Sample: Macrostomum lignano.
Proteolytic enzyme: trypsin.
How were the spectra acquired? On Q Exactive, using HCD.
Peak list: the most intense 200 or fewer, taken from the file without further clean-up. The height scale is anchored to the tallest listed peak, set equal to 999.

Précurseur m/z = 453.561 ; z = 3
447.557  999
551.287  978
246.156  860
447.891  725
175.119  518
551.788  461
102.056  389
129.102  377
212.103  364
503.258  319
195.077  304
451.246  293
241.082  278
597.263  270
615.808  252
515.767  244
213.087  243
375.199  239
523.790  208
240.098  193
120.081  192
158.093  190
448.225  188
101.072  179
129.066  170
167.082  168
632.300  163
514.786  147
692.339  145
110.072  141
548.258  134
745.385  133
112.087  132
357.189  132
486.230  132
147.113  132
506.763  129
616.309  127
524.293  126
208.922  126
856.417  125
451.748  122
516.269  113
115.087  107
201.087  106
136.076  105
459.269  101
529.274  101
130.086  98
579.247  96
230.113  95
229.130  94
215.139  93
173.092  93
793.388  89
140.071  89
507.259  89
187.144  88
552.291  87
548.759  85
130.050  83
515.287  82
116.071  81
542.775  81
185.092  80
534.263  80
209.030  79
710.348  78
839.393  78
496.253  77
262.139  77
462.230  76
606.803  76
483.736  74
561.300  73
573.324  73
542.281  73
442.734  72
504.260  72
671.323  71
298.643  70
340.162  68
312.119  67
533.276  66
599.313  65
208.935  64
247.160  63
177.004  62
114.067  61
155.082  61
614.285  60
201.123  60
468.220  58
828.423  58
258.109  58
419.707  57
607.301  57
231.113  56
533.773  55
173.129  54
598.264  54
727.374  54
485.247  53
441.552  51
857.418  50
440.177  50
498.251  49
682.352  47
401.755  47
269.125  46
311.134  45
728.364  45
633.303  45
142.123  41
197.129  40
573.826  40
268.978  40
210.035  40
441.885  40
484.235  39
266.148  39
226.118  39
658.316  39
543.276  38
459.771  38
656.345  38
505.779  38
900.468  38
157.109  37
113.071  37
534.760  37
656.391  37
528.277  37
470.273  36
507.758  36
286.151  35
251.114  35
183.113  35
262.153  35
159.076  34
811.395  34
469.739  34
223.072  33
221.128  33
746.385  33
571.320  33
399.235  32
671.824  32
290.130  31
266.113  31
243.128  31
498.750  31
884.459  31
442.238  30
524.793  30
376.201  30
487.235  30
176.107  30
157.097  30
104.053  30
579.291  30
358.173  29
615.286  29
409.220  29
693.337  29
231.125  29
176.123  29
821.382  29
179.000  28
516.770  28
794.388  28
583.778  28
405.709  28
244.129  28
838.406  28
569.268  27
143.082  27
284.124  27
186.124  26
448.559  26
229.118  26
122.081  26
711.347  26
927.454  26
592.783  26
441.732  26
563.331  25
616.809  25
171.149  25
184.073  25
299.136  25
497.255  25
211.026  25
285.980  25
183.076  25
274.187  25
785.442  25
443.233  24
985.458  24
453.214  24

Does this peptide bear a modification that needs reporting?
Nope.

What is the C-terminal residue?
R = arginine.

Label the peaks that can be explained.
175.119 y1 +R; 246.156 y2 +A; 375.199 y3 +E; 503.258 y4 +Q; 632.300 y5 +E; 745.385 y6 +L; 451.246 y7^2 +R; 515.767 y8^2 +E; 551.287 y9^2 +A; 615.808 y10^2 +E; 258.109 b2 +QE; 614.285 b5 +AER; 727.374 b6 +L; 856.417 b7 +E; 592.783 b10^2 +QEA; 157.109 y1-18; 158.093 y1-17; 229.130 y2-17; 357.189 y3-18; 358.173 y3-17; 485.247 y4-18; 486.230 y4-17; 243.128 y4-18^2; 728.364 y6-17; 884.459 y7-17; 442.238 y7-18^2; 442.734 y7-17^2; 506.763 y8-18^2; 542.281 y9-18^2; 542.775 y9-17^2; 606.803 y10-18^2; 240.098 b2-18; 241.082 b2-17; 311.134 b3-18; 312.119 b3-17; 440.177 b4-18; 597.263 b5-17; 298.643 b5-18^2; 299.136 b5-17^2; 710.348 b6-17; 838.406 b7-18; 839.393 b7-17; 419.707 b7-18^2; 483.736 b8-18^2; 548.258 b9-18^2; 583.778 b10-18^2; 101.072 a1; 230.113 a2; 828.423 a7; 447.557 p-18^3; 173.092 internal-EA-28; 183.076 internal-EA-18; 201.087 internal-EA; 286.151 internal-ER; 399.235 internal-ERL; 470.273 internal-AERL; 528.277 internal-ERLE; 102.056 Imm-E; 112.087 Imm-R-17; 176.123 y1+i; 247.160 y2+i; 376.201 y3+i; 443.233 y7-17^2+i; 447.891 p-18^3+i; 448.225 p-18^3+2i; 448.559 p-18^3+3i; 451.748 y7^2+i; 484.235 b8-18^2+i; 487.235 y4-17+i; 504.260 y4+i; 507.259 y8-18^2+i; 507.758 y8-18^2+2i; 516.269 y8^2+i; 516.770 y8^2+2i; 543.276 y9-17^2+i; 548.759 b9-18^2+i; 551.788 y9^2+i; 552.291 y9^2+2i; 598.264 b5-17+i; 607.301 y10-18^2+i; 615.286 b5+i; 616.309 y10^2+i; 616.809 y10^2+2i; 633.303 y5+i; 711.347 b6-17+i; 746.385 y6+i; 857.418 b7+i

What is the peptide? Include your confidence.
QEAERLEQEAR, very strong, 99%

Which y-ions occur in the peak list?
y1, y2, y3, y4, y5, y6, y7, y8, y9 and y10.